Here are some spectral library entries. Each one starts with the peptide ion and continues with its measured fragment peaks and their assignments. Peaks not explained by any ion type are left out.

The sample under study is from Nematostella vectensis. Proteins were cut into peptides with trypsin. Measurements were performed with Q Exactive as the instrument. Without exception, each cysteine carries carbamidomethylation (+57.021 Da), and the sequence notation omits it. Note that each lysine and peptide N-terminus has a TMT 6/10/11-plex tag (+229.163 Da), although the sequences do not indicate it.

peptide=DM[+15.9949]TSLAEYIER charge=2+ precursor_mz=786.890
102.055	8	Imm-E
136.075	42	Imm-Y
158.092	8	y1-NH3
175.118	100	y1
230.169	95	intact tag
287.133	11	y2-NH3
317.200	71	a1
345.195	57	b1
580.306	30	y4
616.311	18	b4-CH4SO
729.394	14	b5-CH4SO
800.431	17	b6-CH4SO
864.429	10	b6
893.468	8	y7
929.473	40	b7-CH4SO
980.500	42	y8
993.470	16	b7
1081.547	16	y9
1092.535	19	b8-CH4SO
1164.585	32	y10-CH4SO
1334.660	9	b10-CH4SO
P(correct): 0.99

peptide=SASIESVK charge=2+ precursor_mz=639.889
230.169	100	intact tag
289.206	11	a1
317.201	23	b1
360.243	8	a2
376.274	46	y1
388.238	15	b2
475.270	21	b3
475.343	10	y2
560.358	5	a4
562.374	28	y3
588.354	10	b4
630.881	22	parent-H2O++
691.415	16	y4
717.395	26	b5
786.416	8	b6-H2O
804.427	24	b6
804.501	6	y5
885.483	9	b7-H2O
891.533	14	y6
903.497	11	b7
962.572	13	y7
P(correct): 0.99

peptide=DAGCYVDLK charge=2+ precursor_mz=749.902
136.075	4	Imm-Y
230.169	71	intact tag
289.095	3	internal AGC
345.196	48	b1
376.274	37	y1
388.238	12	a2
416.232	17	b2
473.253	11	b3
489.358	100	y2
604.384	26	y3
605.288	14	a4
633.283	25	b4
703.451	14	y4
768.351	14	a5
796.346	30	b5
866.513	11	y5
867.419	6	a6
895.413	21	b6
1010.440	93	b7
1026.544	6	y6
1083.564	13	y7
1123.525	14	b8
1154.604	20	y8
P(correct): 0.99

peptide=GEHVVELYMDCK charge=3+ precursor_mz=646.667
104.053	3	Imm-M
110.071	12	Imm-H
133.042	2	Imm-C(cam)
136.075	16	Imm-Y
171.148	2	internal VV-CO
199.143	2	internal VV
201.122	2	internal VE-CO
215.138	2	internal EL-CO
229.117	6	internal VE
230.169	19	intact tag
243.133	2	internal EL
342.200	3	internal VEL
376.274	13	y1
416.232	12	b2
525.296	19	a3
536.304	30	y2
553.291	100	b3
624.364	10	a4
651.330	22	y3
652.359	62	b4
723.432	9	a5
751.427	28	b5
782.370	20	y4
852.474	7	a6
880.469	65	b6
945.433	13	y5
965.556	2	a7
993.552	8	b7
1058.516	4	y6
1187.560	3	y7
P(correct): 0.99